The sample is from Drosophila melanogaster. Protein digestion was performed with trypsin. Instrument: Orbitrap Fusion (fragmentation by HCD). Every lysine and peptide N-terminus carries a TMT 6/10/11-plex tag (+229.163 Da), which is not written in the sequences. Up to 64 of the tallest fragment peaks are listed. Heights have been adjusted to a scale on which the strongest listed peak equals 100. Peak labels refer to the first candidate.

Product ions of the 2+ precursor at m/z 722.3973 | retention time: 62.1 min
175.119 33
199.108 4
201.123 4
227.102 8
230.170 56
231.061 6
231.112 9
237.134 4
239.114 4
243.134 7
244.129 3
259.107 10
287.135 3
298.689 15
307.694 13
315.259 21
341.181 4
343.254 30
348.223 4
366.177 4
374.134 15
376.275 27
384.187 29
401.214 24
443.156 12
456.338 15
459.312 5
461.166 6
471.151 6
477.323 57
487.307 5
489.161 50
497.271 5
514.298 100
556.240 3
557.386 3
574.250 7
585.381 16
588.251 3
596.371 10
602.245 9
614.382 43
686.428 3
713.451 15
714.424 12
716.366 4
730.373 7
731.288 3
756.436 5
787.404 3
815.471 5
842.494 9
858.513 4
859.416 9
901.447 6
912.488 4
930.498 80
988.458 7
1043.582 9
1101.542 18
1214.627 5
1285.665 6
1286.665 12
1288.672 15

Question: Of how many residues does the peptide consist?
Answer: Residues: 10.

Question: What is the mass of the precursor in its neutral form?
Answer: The expression (m/z − 1.00728) × 2 evaluates to 1442.780 Da.

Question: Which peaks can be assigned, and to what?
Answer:
- y1, 175.119
- y3, 401.214
- y4, 514.298
- y6, 730.373
- y7, 859.416
- y8, 988.458
- y9, 1101.542
- b1, 343.254
- b2, 456.338
- b3, 585.381
- b4, 714.424
- b5, 815.471
- b6, 930.498
- b7, 1043.582
- y2-NH3, 287.135
- y3-NH3, 384.187
- y4-NH3, 497.271
- b6-H2O, 912.488
- a1, 315.259
- a3, 557.386
- a4, 686.428
- int. PE-CO, 199.108
- int. PE, 227.102
- int. LE, 243.134
- intact tag, 230.170

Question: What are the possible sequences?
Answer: ILEETDIPER
How sure: very high

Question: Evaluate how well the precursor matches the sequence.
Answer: m/z (calc) = 722.3983; error = -1.3 ppm.